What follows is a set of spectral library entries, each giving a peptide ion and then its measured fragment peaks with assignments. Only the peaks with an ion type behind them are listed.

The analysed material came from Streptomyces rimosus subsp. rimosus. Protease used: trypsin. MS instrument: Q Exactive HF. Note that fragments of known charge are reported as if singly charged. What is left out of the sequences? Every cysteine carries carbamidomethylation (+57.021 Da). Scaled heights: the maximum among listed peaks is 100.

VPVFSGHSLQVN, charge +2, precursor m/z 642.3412
101.072 31 immonium Q
110.072 19 immonium H
120.081 25 immonium F
133.061 68 y(1)
169.134 100 a(2)
197.129 94 b(2)
215.103 8 y(2)-NH3
232.129 25 y(2)
296.198 10 b(3)
344.198 13 int(PVF)
431.233 9 int(PVFS)
625.307 15 int(PVFSGH)
793.401 8 b(8)-H2O
811.412 21 b(8)
896.498 7 a(9)
906.486 9 b(9)-H2O
924.494 18 b(9)
971.463 16 y(9)-NH3
988.488 18 y(9)
1024.566 16 a(10)
1052.554 57 b(10)
1070.533 7 y(10)-NH3
1087.554 10 y(10)
Est. probability: 99%

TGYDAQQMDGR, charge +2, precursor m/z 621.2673
101.072 29 immonium Q
131.082 11 a(2)
136.076 100 immonium Y
159.077 20 b(2)
175.120 61 y(1)
232.141 38 y(2)
478.204 18 y(4)
606.267 28 y(5)
717.301 13 y(6)-NH3
734.328 28 y(6)
805.362 40 y(7)
920.389 53 y(8)
Est. probability: 99%

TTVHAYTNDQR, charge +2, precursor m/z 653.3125
110.072 71 immonium H
112.087 2 immonium R-NH3
158.092 3 y(1)-NH3
175.107 3 a(2)
175.120 19 y(1)
181.108 6 int(HA-CO)
185.092 14 b(2)-H2O
203.103 14 b(2)
209.104 22 int(HA)
209.140 7 int(VH-CO)
237.135 11 int(VH)
284.162 7 b(3)-H2O
286.150 7 y(2)-NH3
303.178 100 y(2)
308.172 7 int(VHA)
338.182 3 int(TVH)
411.237 11 a(4)
439.230 18 b(4)
492.261 1 b(5)-H2O
510.269 15 b(5)
532.251 2 y(4)
633.296 15 y(5)
673.328 4 b(6)
796.360 61 y(6)
867.397 91 y(7)
986.430 2 b(9)-NH3
1004.457 96 y(8)
1103.521 16 y(9)
Est. probability: 99%

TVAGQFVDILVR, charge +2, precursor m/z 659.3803
101.072 19 immonium Q
120.081 11 immonium F
129.066 7 int(AG)
143.119 2 int(VA-CO)
158.093 2 y(1)-NH3
171.113 4 int(VA)
173.129 100 a(2)
175.120 18 y(1)
183.114 2 b(2)-H2O
185.165 2 int(LV-CO)
186.088 6 int(GQ)
201.124 47 b(2)
213.161 2 int(LV)
254.150 2 b(3)-H2O
257.125 10 int(AGQ)
272.161 7 b(3)
274.188 4 y(2)
311.170 2 b(4)-H2O
329.182 3 b(4)
387.273 8 y(3)
404.191 3 int(AGQF)
475.259 2 int(FVDI)
500.357 25 y(4)
615.384 21 y(5)
714.453 24 y(6)
861.522 43 y(7)
972.553 4 y(8)-NH3
989.581 8 y(8)
1029.569 2 y(9)-NH3
1046.603 37 y(9)
1100.615 4 y(10)-NH3
1117.639 76 y(10)
Est. probability: 99%

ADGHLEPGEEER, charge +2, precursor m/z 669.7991
110.072 53 immonium H
158.092 5 y(1)-NH3
175.120 36 y(1)
304.162 14 y(2)
308.172 5 int(GHL)
353.157 25 a(4)
380.194 5 int(HLE)
381.153 30 b(4)
466.243 15 a(5)
494.237 16 b(5)
623.281 20 b(6)
660.799 8 precursor-H2O++
716.322 100 y(6)
827.359 6 y(7)-H2O
845.367 40 y(7)
958.450 38 y(8)
1152.532 6 y(10)
Est. probability: 99%